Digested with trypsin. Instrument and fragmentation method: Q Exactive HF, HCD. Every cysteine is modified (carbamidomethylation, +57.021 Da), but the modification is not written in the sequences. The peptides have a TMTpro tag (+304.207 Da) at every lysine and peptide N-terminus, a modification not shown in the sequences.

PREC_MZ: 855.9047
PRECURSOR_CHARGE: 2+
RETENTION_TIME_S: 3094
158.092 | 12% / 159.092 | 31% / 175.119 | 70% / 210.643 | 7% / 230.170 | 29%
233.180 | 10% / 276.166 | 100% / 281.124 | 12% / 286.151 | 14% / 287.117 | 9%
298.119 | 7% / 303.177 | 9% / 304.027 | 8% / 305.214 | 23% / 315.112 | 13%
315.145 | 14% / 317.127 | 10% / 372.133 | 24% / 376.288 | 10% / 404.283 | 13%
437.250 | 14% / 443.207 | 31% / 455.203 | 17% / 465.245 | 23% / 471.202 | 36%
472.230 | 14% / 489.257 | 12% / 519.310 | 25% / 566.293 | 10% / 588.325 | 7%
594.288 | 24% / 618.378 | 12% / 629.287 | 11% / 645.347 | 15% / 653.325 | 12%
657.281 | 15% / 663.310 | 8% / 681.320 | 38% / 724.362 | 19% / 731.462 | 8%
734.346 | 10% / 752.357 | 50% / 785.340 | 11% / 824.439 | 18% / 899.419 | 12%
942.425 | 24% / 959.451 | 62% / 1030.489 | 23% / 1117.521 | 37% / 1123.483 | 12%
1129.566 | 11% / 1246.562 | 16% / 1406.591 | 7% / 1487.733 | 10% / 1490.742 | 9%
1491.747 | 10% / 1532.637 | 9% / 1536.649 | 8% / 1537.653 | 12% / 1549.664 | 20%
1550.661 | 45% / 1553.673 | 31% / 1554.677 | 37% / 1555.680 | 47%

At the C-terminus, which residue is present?
Residue: arginine (R).

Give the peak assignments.
y1 = 175.119 | y8 = 959.451 | b4 = 752.357 | b3 = 681.320 | y10 = 1117.521 | PGCGV internal = 471.202 | Imm-W = 159.092 | PGCG internal = 372.133 | y8-NH3 = 942.425 | b2 = 594.288 | b1 = 465.245 | whole tag = 305.214 | y9 = 1030.489 | a4 = 724.362 | y11 = 1246.562 | y5 = 645.347 | PGCGVW internal = 657.281 | a1 = 437.250 | y2-NH3 = 286.151 | WQ internal = 315.145 | y3-NH3 = 472.230 | PGC internal = 315.112 | y1-NH3 = 158.092 | b8 = 1123.483 | y3 = 489.257 | a3 = 653.325 | CGV internal = 317.127 | a2 = 566.293 | b4-H2O = 734.346 | y2 = 303.177 | b3-H2O = 663.310 | y4 = 588.325

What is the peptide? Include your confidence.
CESAPGCGVWQR
Estimated confidence: confident, 99%
Not ruled out: nothing close

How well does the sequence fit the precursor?
Theoretical m/z 855.9042; mass error +0.6 ppm.